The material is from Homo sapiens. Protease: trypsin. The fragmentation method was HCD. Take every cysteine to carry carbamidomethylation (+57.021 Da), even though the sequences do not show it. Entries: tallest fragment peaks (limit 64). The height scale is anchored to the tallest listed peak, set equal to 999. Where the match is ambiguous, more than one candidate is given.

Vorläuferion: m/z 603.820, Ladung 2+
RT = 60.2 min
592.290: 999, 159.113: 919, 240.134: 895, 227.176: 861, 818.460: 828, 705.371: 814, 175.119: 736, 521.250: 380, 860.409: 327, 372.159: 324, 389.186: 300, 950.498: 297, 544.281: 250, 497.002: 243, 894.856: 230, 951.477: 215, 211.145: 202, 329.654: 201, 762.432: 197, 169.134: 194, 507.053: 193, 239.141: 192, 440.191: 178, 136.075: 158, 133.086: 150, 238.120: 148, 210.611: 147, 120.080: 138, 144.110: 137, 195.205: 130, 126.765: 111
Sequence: [+43.0058]-TLMLLAQMSR 99%
PTMs: carbamylation on the N-terminus | Elemental formula: C50H91N15O15S2 | Explained intensity: 52% | Backbone bonds with an ion: 5 of 9 | Species: Homo sapiens | Observed mass: 1205.625 Da
Annotated peaks: {"592.290": "y5", "240.134": "b2-18", "227.176": "internal LL", "818.460": "y7", "705.371": "y6", "175.119": "y1", "521.250": "y4", "389.186": "b3"}